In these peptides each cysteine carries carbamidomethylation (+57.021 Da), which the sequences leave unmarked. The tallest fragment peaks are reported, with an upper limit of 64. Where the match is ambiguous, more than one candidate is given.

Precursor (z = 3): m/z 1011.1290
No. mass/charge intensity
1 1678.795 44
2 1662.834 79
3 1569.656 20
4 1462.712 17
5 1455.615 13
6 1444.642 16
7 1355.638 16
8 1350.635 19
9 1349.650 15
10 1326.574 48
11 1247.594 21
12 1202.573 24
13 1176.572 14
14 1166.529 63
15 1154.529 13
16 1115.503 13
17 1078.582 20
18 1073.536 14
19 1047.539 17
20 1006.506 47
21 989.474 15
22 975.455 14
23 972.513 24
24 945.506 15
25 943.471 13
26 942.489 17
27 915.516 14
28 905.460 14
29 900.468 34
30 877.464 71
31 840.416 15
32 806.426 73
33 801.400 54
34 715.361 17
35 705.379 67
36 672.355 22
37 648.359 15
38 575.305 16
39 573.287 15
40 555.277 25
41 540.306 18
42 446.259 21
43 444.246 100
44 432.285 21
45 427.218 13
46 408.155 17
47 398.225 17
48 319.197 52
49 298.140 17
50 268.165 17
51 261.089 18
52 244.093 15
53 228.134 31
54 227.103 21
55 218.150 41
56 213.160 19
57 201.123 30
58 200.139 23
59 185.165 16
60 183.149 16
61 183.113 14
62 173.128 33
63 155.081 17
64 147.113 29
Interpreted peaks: y1 +K 147.113, y2 +A 218.150, y3 +T 319.197, y4 +I 432.285, y6 +SE 648.359, y7 +G 705.379, y8 +T 806.426, y9 +A 877.464, y10 +E 1006.506, y11 +C 1166.529, y12 +C 1326.574, y13 +E 1455.615, y14 +N 1569.656, b6 715.361, b8 +NL 942.489, b9 +M 1073.536, b10 +E 1202.573, b11 +F 1349.650, b12 +I 1462.712, y2-18 200.139, y2-17 201.123, y10-17 989.474, internal-NL 228.134, internal-NE 244.093, internal-ME 261.089
Interpretation: SKEELQNLMEFINECCEATGSEITAK
Estimated confidence: 0.99
Backbone bonds with an ion: 18 of 25; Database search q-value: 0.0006; Protein: Kinesin-like protein KIF11 (LOC113839111, A0A9J7HDL4); Protein positions: 840-865; Organism: Cricetulus griseus; Neutral mass: 3030.365 Da

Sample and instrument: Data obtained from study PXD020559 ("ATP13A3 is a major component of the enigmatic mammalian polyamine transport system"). The sample analysed here came from Cricetulus griseus. The study asks why mutant Chinese hamster ovary cells (CHO-MG) take up less polyamine and resist the polyamine synthesis inhibitor MGBG. Label-free membrane proteomics compared four biological replicates each of wild-type CHO and CHO-MG cells, alongside genome sequencing and knockdown or complementation of ATP13A3. Conditions of this sample: strain: CHO cells; material: cells; extract: membrane fraction. Proteolysis: trypsin. Instrument: Q Exactive HF. The peak lists were processed by MaxQuant, which moves fragments of known charge to their 1+ m/z.